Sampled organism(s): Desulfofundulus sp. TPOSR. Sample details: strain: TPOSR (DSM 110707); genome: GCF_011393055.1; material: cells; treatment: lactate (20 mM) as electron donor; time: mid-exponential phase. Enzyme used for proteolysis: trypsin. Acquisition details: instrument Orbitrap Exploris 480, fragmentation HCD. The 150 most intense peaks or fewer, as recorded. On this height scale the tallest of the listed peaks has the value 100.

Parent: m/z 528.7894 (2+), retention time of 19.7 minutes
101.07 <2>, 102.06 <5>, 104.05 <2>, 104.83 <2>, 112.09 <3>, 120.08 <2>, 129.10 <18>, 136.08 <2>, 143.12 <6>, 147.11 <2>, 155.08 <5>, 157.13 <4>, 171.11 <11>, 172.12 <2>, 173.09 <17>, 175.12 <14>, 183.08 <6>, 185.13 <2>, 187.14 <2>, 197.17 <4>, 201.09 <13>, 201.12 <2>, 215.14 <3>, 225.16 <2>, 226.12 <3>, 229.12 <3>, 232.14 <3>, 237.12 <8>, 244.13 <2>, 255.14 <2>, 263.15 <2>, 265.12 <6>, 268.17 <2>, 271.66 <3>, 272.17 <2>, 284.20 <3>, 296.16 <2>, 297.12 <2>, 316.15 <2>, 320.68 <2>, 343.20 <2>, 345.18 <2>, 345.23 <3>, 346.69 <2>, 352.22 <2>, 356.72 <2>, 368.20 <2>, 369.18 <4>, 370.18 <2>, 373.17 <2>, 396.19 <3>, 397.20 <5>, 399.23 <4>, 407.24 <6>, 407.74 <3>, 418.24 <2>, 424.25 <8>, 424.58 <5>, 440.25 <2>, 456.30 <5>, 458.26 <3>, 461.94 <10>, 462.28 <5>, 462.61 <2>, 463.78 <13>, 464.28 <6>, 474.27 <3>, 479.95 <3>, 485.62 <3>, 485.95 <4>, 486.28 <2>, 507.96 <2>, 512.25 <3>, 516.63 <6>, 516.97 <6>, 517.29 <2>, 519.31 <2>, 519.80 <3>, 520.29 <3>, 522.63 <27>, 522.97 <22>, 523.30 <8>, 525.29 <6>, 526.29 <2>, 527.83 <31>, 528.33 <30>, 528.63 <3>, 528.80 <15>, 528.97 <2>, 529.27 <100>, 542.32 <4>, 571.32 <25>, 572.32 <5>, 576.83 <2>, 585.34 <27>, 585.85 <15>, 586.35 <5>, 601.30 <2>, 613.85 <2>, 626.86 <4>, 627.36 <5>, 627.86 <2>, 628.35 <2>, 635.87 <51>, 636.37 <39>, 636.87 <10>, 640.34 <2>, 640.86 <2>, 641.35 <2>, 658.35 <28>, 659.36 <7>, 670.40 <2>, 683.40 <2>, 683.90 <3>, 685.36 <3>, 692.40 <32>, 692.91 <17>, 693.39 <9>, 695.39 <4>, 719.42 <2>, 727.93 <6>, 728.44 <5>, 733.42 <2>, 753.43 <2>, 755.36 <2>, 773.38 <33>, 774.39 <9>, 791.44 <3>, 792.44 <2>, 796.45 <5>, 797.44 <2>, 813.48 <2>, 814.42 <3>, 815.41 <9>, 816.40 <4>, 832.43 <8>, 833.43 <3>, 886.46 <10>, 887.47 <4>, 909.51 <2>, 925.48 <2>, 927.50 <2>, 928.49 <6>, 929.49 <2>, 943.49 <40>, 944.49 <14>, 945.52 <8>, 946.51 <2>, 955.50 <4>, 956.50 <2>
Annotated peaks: 175.12 (y1), 345.23 (y3), 474.27 (y4), 571.32 (y5), 658.35 (y6), 773.38 (y7), 886.46 (y8), 943.49 (y9), 171.11 (b2), 284.20 (b3), 399.23 (b4), 320.68 (y6-H2O^2), 925.48 (y9-H2O), 143.12 (a2), 316.15 (internal LDS), 373.17 (internal GLDS), 102.06 (immonium E), 112.09 (immonium R-NH3), 172.12 (b2 isotope), 572.32 (y5 isotope), 659.36 (y6 isotope), 774.39 (y7 isotope), 887.47 (y8 isotope), 944.49 (y9 isotope)
First choice: IGLDSPEAVR
Est. probability: 99%
Modified residues: none
Error: +3.0 ppm
Share of listed intensity explained: 22%
Bond coverage: 8 of 9
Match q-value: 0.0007
Residues whose order the peaks leave open: A8-V9